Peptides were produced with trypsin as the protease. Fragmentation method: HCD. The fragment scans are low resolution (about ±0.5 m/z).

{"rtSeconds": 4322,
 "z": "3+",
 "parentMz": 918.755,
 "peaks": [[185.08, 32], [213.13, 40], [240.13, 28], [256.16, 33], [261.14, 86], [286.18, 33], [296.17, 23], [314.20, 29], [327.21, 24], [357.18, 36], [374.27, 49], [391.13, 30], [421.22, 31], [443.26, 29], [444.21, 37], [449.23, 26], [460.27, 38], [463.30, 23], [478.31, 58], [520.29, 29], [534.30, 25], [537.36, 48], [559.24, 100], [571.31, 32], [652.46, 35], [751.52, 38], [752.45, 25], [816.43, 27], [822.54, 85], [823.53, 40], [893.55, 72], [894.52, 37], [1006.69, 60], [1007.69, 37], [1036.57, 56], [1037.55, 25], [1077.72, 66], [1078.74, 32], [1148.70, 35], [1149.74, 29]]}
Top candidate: GYKEPAC[+57.0215]DDPDTEQAALAAVDYINK
Confidence: confident
Elemental formula: C118H180N30O44S
Share of listed intensity explained: 59%
Bonds covered: 12 of 24
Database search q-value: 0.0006
Measured neutral mass: 2753.243 Da
Peptide ends: one end was not made by the enzyme
Residues the ladder does not order: G1-E4, P5-D9, P10-Q14, N24-K25
Fragment matches: y2 = 261.14, y3 = 374.27, b4-H2O = 460.27, b4 = 478.31, y4-NH3 = 520.29, y4 = 537.36, y5 = 652.46, y6 = 751.52, y7 = 822.54, y7 isotope = 823.53, y8 = 893.55, y8 isotope = 894.52, y9 = 1006.69, y9 isotope = 1007.69, b9 = 1036.57, b9 isotope = 1037.55, y10 = 1077.72, y10 isotope = 1078.74, y11 = 1148.70, y11 isotope = 1149.74